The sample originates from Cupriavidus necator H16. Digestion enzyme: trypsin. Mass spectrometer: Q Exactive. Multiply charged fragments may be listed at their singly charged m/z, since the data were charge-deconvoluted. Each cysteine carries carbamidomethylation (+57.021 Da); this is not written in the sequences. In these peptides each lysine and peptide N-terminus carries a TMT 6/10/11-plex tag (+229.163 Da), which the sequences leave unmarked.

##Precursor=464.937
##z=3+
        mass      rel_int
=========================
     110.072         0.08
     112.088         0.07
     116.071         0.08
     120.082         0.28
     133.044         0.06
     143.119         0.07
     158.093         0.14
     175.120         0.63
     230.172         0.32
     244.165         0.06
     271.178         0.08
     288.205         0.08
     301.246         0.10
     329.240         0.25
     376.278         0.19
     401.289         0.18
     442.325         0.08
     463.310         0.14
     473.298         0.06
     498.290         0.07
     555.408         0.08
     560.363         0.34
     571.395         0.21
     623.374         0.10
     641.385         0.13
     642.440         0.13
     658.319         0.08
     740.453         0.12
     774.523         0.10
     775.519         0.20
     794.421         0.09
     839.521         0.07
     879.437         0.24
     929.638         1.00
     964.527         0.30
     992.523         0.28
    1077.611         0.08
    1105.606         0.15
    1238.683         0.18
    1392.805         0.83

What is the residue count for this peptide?
Number of residues: 9.

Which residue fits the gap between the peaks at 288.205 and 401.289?
The spacing of 113.084 matches leucine or isoleucine (L/I), whose residue mass is 113.084.

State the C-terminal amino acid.
R, arginine.

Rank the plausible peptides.
RECFGILLR, 0.99

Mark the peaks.
112.088 Imm-R-NH3; 120.082 Imm-F; 133.044 Imm-C(cam); 158.093 y1-NH3; 175.120 y1; 230.172 cleaved tag; 271.178 y2-NH3; 288.205 y2; 401.289 y3; 498.290 b2-NH3; 571.395 y5; 658.319 b3-NH3; 879.437 b5; 964.527 a6; 992.523 b6; 1077.611 a7; 1105.606 b7; 1392.805 p

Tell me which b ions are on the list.
b5, b6 and b7.

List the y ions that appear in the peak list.
y1, y2, y3 and y5.